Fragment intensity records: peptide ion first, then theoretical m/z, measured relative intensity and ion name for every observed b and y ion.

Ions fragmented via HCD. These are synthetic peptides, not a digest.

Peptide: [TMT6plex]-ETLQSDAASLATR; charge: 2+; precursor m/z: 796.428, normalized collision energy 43
- 175.119 100 y1
- 276.167 13 y2
- 347.204 12 y3
- 359.213 78 b1
- 460.260 64 b2
- 547.320 12 y5
- 573.345 47 b3
- 618.357 8 y6
- 689.394 93 y7
- 701.403 18 b4
- 788.435 8 b5
- 891.453 11 y9
- 903.462 18 b6
- 1019.512 6 y10
- 1417.737 6 b12

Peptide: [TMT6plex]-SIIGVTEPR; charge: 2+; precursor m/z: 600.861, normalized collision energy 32
- 175.119 13 y1
- 272.172 100 y2
- 317.202 12 b1
- 430.286 17 b2
- 502.262 2 y4
- 543.370 13 b3
- 600.392 19 b4
- 658.352 11 y6
- 699.460 18 b5
- 771.436 11 y7
- 800.508 15 b6
- 884.520 7 y8
- 929.551 53 b7
- 1026.603 4 b8

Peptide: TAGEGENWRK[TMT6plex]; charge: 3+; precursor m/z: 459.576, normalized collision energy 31
- 173.092 12 b2
- 230.114 2 b3
- 376.276 5 y1
- 416.753 3 y4++
- 481.274 1 y5++
- 509.785 21 y6++
- 574.307 8 y7++
- 602.817 100 y8++
- 638.336 24 y9++

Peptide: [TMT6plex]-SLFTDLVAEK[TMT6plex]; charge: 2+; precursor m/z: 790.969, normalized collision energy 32
- 317.202 44 b1
- 376.276 66 y1
- 430.286 55 b2
- 505.318 36 y2
- 576.355 80 y3
- 577.355 54 b3
- 675.424 38 y4
- 678.402 21 b4
- 788.508 78 y5
- 793.429 100 b5
- 903.535 24 y6
- 906.513 44 b6
- 1004.583 37 y7
- 1005.582 56 b7
- 1076.619 20 b8
- 1151.651 29 y8
- 1205.661 21 b9
- 1264.735 15 y9

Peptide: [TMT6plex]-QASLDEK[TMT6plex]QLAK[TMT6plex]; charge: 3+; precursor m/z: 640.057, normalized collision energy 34
- 358.229 34 b1
- 376.276 22 y1
- 429.266 12 b2
- 447.313 22 y2
- 516.298 9 b3
- 523.360 28 y5++
- 560.397 16 y3
- 587.882 100 y6++
- 615.858 16 b7++
- 629.382 6 b4
- 645.395 12 y7++
- 679.888 20 b8++
- 688.456 11 y4
- 701.937 6 y8++
- 736.430 14 b9++
- 744.409 46 b5
- 771.948 12 b10++
- 780.972 34 y10++

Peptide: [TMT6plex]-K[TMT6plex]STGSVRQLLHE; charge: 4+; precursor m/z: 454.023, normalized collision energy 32
- 148.060 17 y1
- 285.119 17 y2
- 294.218 4 b1++
- 392.248 8 b7+++
- 398.203 2 y3
- 416.768 4 b4++
- 434.935 16 b8+++
- 460.284 11 b5++
- 472.629 44 b9+++
- 509.818 2 b6++
- 510.324 100 b10+++
- 556.010 18 b11+++
- 587.869 2 b7++
- 708.440 6 b9++
- 764.982 5 b10++

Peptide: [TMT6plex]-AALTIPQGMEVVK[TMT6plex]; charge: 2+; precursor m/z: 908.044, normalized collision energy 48
- 301.207 66 b1
- 372.244 100 b2
- 376.276 31 y1
- 475.344 15 y2
- 485.328 74 b3
- 574.413 8 y3
- 586.376 54 b4
- 699.460 7 b5
- 703.455 4 y4
- 834.496 2 y5
- 891.517 5 y6
- 1116.628 3 y8

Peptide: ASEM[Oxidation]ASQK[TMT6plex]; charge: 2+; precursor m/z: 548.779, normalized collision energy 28
- 159.076 4 b2
- 288.119 14 b3
- 376.276 57 y1
- 405.223 17 y5++
- 435.154 17 b4
- 469.744 9 y6++
- 504.334 44 y2
- 506.192 10 b5
- 513.260 4 y7++
- 591.366 100 y3
- 662.403 65 y4
- 809.439 12 y5

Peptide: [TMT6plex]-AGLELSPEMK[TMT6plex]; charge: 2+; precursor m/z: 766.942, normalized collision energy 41
- 301.207 33 b1
- 358.229 49 b2
- 376.276 48 y1
- 471.313 41 b3
- 507.316 32 y2
- 600.355 100 b4
- 636.359 5 y3
- 713.440 31 b5
- 733.412 52 y4
- 800.472 20 b6
- 820.444 23 y5
- 933.528 8 y6
- 1026.567 7 b8
- 1062.570 3 y7
- 1175.654 3 y8
- 1232.676 2 y9

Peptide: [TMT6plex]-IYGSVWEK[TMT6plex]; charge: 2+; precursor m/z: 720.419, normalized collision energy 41
- 343.254 100 b1
- 376.276 80 y1
- 505.318 47 y2
- 506.318 41 b2
- 549.295 1 y7++
- 563.339 34 b3
- 650.371 86 b4
- 691.398 64 y3
- 749.440 42 b5
- 790.466 13 y4
- 877.498 10 y5
- 934.520 23 y6
- 935.519 17 b6
- 1064.561 10 b7
- 1097.583 27 y7

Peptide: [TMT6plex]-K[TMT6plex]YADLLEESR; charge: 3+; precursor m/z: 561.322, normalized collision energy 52
- 175.119 41 y1
- 262.151 52 y2
- 294.218 9 b1++
- 375.749 6 b2++
- 391.194 12 y3
- 411.268 7 b3++
- 468.781 100 b4++
- 520.236 4 y4
- 525.323 5 b5++
- 587.428 2 b1
- 633.320 3 y5
- 746.404 10 y6
- 936.555 5 b4
- 1095.532 1 y9

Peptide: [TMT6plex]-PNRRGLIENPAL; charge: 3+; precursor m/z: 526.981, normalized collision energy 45
- 132.102 8 y1
- 203.139 2 y2
- 300.192 4 y3
- 377.238 4 b4++
- 405.748 5 b5++
- 441.266 4 b2
- 462.290 11 b6++
- 518.833 11 b7++
- 583.354 52 b8++
- 597.367 4 b3
- 640.375 100 b9++
- 688.902 5 b10++

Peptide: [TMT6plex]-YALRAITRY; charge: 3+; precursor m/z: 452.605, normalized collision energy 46
- 182.081 6 y1
- 338.182 6 y2
- 367.232 22 b4++
- 393.234 94 b1
- 402.750 8 b5++
- 439.230 12 y3
- 459.292 5 b6++
- 464.271 100 b2
- 482.290 6 y8++
- 552.314 11 y4
- 577.355 23 b3
- 623.351 18 y5
- 733.456 6 b4

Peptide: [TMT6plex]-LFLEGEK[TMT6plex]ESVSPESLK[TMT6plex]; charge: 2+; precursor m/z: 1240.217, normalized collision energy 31
- 343.254 37 b1
- 376.276 100 y1
- 489.360 17 y2
- 490.323 29 b2
- 576.392 50 y3
- 603.407 25 b3
- 732.449 48 b4
- 781.464 40 y10++
- 789.471 11 b5
- 795.961 9 b10++
- 802.487 81 y5
- 839.477 12 b11++
- 874.496 67 y12++
- 889.519 79 y6
- 918.513 22 b6
- 939.017 17 y13++
- 988.588 14 y7
- 995.559 22 y14++
- 996.041 33 b14++
- 1052.583 19 b15++
- 1069.093 28 y15++
- 1075.620 47 y8
- 1204.662 33 y9
- 1275.771 22 b7
- 1404.814 37 b8
- 1561.920 18 y10
- 1590.914 27 b10
- 1677.946 33 b11
- 1747.984 19 y12